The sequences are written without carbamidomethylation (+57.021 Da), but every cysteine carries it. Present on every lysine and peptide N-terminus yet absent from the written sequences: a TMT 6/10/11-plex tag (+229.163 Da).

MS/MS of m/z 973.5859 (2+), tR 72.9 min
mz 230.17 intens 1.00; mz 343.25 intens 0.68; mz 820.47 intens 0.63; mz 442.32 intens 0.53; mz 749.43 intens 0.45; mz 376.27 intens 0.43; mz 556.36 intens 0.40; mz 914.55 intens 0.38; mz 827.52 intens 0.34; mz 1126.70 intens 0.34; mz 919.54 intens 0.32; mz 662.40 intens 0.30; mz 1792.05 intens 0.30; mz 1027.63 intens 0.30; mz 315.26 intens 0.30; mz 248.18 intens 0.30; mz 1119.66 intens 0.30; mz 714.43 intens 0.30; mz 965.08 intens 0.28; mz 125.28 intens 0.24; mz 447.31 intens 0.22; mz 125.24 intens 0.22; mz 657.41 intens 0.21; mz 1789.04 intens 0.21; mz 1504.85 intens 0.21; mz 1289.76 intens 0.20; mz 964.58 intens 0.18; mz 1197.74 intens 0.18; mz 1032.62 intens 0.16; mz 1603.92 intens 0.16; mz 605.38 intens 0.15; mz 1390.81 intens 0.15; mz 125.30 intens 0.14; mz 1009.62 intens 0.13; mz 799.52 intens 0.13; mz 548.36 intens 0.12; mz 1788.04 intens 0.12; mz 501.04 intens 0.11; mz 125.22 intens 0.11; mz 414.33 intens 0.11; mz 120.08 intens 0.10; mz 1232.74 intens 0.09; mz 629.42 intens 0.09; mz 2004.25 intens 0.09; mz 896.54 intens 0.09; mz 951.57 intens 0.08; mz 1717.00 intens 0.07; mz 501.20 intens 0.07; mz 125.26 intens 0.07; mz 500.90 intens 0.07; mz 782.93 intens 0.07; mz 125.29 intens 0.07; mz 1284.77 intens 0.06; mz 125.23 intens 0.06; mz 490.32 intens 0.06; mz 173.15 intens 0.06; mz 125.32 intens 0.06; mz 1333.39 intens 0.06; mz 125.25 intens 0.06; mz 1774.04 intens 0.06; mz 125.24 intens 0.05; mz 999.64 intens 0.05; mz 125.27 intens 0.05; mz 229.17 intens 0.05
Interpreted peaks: 376.27 is y1 +K | 447.31 is y2 +A | 548.36 is y3 +T | 605.38 is y4 +G | 662.40 is y5 +G | 749.43 is y6 +S | 820.47 is y7 +A | 919.54 is y8 +V | 1032.62 is y9 +L | 1119.66 is y10 +S | 1232.74 is y11 +L | 1289.76 is y12 +G | 1390.81 is y13 +T | 1504.85 is y14 +N | 1603.92 is y15 +V | 343.25 is b1 +L | 442.32 is b2 +V | 556.36 is b3 +N | 657.41 is b4 +T | 714.43 is b5 +G | 827.52 is b6 +L | 914.55 is b7 +S | 1027.63 is b8 +L | 1126.70 is b9 +V | 1197.74 is b10 +A | 1284.77 is b11 +S | 896.54 is b7-H2O | 1009.62 is b8-H2O | 315.26 is a1 | 414.33 is a2 | 629.42 is a4 | 799.52 is a6 | 999.64 is a8 | 964.58 is prec-H2O²⁺ | 965.08 is prec-NH3²⁺ | 230.17 is whole tag
Proposed sequence: LVNTGLSLVASGGTAK [99%]
Modified residues: only the fixed ones
Molecular formula: C80[13C]8H154N20[15N]2O26
Calculated mass: 1945.1614 Da
Precursor error: -2.1 ppm
Share of listed intensity explained: 77%
Bond coverage: 15 of 15
Residues the ladder does not order: none

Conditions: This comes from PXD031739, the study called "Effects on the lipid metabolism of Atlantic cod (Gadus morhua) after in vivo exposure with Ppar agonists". Organism: Gadus morhua. Conditions of this sample: material: liver. Enzymatic digestion was performed using trypsin. Data were collected with HCD fragmentation on Q Exactive.